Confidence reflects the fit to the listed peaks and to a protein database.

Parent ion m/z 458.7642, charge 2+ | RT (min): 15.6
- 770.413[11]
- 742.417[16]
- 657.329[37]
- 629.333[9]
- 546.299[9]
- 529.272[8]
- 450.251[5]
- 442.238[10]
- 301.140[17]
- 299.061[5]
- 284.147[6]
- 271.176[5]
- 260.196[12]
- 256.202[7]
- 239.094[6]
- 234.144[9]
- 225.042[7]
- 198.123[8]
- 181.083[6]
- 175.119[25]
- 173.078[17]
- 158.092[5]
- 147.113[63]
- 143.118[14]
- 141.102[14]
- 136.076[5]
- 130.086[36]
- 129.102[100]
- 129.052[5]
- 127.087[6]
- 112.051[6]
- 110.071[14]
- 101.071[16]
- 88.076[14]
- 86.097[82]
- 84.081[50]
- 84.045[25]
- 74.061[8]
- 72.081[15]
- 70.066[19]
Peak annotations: 147.113 y(1) +K, 260.196 y(2) +L, 442.238 b(3) +(cam)-RVE, 529.272 b(4) +S, 657.329 b(5) +Q, 770.413 b(6) +L, 129.102 y(1)-H2O, 130.086 y(1)-NH3, 629.333 a(5), 742.417 a(6), 450.251 precursor-NH3^2+, 72.081 imm(V), 84.045 imm(E-H2O), 84.081 imm(K-NH3), 86.097 imm(L/I), 101.071 imm(Q)
Proposed sequence: (cam)-RVESQLK
Estimated probability: 50%
Next best: something unlisted 50%
Measured neutral mass: 915.514 Da

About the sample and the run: Sample details: material: liver. For digestion, trypsin was used. How were the ions fragmented? By HCD.